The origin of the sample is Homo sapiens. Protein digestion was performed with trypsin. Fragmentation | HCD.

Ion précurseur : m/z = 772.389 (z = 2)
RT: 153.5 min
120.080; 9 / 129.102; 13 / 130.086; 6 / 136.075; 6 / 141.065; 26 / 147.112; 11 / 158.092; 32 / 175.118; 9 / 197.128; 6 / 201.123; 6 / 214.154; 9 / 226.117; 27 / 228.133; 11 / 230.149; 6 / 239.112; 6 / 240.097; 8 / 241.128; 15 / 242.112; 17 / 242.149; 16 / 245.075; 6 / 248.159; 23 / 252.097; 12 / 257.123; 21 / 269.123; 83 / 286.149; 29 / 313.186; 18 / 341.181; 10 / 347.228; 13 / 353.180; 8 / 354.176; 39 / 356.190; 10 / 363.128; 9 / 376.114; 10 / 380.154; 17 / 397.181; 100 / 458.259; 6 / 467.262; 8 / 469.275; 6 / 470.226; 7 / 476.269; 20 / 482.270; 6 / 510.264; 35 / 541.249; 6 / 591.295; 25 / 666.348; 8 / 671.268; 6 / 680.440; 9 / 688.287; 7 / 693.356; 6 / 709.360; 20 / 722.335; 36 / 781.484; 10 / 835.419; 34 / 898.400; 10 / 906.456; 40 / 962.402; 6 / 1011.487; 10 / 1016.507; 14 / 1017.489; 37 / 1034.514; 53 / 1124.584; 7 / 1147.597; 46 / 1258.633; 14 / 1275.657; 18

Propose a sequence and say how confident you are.
1. [Carbamyl]-PQQIQALMDEVTK 99%

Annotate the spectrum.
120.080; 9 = n/a / 129.102; 13 = y1-H2O / 130.086; 6 = y1-NH3 / 136.075; 6 = n/a / 141.065; 26 = b1 / 147.112; 11 = y1 / 158.092; 32 = n/a / 175.118; 9 = n/a / 197.128; 6 = n/a / 201.123; 6 = int VT / 214.154; 9 = int QI-CO / 226.117; 27 = n/a / 228.133; 11 = n/a / 230.149; 6 = y2-H2O / 239.112; 6 = n/a / 240.097; 8 = n/a / 241.128; 15 = a2 / 242.112; 17 = n/a / 242.149; 16 = int QI / 245.075; 6 = int DE / 248.159; 23 = y2 / 252.097; 12 = b2-NH3 / 257.123; 21 = int QQ / 269.123; 83 = b2 / 286.149; 29 = n/a / 313.186; 18 = int IQA / 341.181; 10 = n/a / 347.228; 13 = y3 / 353.180; 8 = n/a / 354.176; 39 = n/a / 356.190; 10 = n/a / 363.128; 9 = n/a / 376.114; 10 = int MDE / 380.154; 17 = b3-NH3 / 397.181; 100 = b3 / 458.259; 6 = y4-H2O / 467.262; 8 = n/a / 469.275; 6 = n/a / 470.226; 7 = n/a / 476.269; 20 = y4 / 482.270; 6 = a4 / 510.264; 35 = b4 / 541.249; 6 = n/a / 591.295; 25 = y5 / 666.348; 8 = n/a / 671.268; 6 = n/a / 680.440; 9 = n/a / 688.287; 7 = n/a / 693.356; 6 = y12-H2O^2+ / 709.360; 20 = b6 / 722.335; 36 = y6 / 781.484; 10 = n/a / 835.419; 34 = y7 / 898.400; 10 = n/a / 906.456; 40 = y8 / 962.402; 6 = n/a / 1011.487; 10 = n/a / 1016.507; 14 = y9-H2O / 1017.489; 37 = y9-NH3 / 1034.514; 53 = y9 / 1124.584; 7 = n/a / 1147.597; 46 = y10 / 1258.633; 14 = y11-NH3 / 1275.657; 18 = y11

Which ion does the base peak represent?
You are looking at b3 at m/z 397.181, which corresponds to the first 3 residues (PQQ), charge 1+.

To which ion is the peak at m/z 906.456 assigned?
m/z 906.456: y8, the last 8 residues (ALMDEVTK), charge 1+.

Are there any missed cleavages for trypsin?
Zero.